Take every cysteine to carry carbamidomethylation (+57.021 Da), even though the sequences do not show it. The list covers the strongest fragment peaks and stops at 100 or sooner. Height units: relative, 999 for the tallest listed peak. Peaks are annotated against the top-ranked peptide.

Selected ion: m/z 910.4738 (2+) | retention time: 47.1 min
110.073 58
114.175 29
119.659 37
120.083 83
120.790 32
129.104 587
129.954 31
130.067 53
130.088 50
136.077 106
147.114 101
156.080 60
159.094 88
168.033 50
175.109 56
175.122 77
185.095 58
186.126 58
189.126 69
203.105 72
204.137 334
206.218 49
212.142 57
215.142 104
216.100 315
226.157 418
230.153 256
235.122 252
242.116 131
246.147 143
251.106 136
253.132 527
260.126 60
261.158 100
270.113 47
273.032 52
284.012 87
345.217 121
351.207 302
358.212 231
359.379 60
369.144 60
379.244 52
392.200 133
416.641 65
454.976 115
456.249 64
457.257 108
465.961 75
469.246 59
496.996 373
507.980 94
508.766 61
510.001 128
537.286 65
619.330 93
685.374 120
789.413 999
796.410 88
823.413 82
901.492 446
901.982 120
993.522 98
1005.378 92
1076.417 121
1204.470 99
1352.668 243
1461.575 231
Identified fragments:
ion	m/z
y1+ +K	147.114
y2+ +G	204.137
y3+ +G	261.158
y4+ +M	392.200
y6+ +NI	619.330
y8+ +GF	823.413
y10+ +GL	993.522
y13+ +TEE	1352.668
y15++ +PK	789.413
y1-H2O+	129.104
y1-NH3+	130.088
y2-H2O+	186.126
a2+	215.142
internal-PKTE	456.249
immonium F	120.083
ID: ELPKTEEGLGFNIMGGK
Match confidence: 0.99
Modified residues: none
Molecular formula: C80H130N20O26S
Theoretical neutral mass: 1818.9186 Da
Mass error: +7.9 ppm
Share of listed intensity explained: 32%
Bonds covered: 9 of 16
Residues whose order the peaks leave open: E1-L2, P3-K4, T5-E7, G8-L9, G10-F11, N12-I13

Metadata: The sample comes from Homo sapiens. Dissociation method: HCD.